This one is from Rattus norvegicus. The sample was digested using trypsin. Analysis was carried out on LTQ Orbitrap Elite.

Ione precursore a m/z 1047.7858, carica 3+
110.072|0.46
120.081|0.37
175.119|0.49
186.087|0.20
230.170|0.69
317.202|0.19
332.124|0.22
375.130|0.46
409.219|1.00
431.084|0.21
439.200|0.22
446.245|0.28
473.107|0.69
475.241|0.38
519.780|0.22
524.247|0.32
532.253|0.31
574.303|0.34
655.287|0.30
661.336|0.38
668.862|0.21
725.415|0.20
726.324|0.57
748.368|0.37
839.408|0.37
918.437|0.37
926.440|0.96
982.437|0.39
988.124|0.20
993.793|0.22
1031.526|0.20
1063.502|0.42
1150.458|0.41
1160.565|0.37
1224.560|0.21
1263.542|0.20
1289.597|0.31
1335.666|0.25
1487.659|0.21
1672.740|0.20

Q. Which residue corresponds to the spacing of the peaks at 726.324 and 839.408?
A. The spacing comes out at 113.084. That corresponds to leucine or isoleucine (L/I), residue mass 113.084.

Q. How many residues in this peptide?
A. Residues: 25.

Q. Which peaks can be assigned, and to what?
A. 175.119 y(1) | 409.219 y(3) | 524.247 y(4) | 655.287 y(5) | 726.324 y(6) | 839.408 y(7) | 926.440 y(8) | 1063.502 y(9) | 532.253 y(9)^2 | 1289.597 y(11) | 317.202 b(1) | 446.245 b(2) | 574.303 b(3) | 661.336 b(4) | 748.368 b(5) | 982.437 b(7) | 1224.560 b(9) | 1487.659 y(13)-H3PO4 | 1672.740 y(15)-H3PO4 | 918.437 b(7)-CH4SO | 1031.526 b(8)-CH4SO | 1160.565 b(9)-CH4SO | 186.087 int(GQ) | 110.072 immonium H | 120.081 immonium F | 230.170 whole tag

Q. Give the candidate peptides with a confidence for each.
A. (tmt)-SEQSSM(ox)SIEFGQES(ph)PEHSLAMDFSR
Confidence in the match: firm, 99%
Alternatives: n/a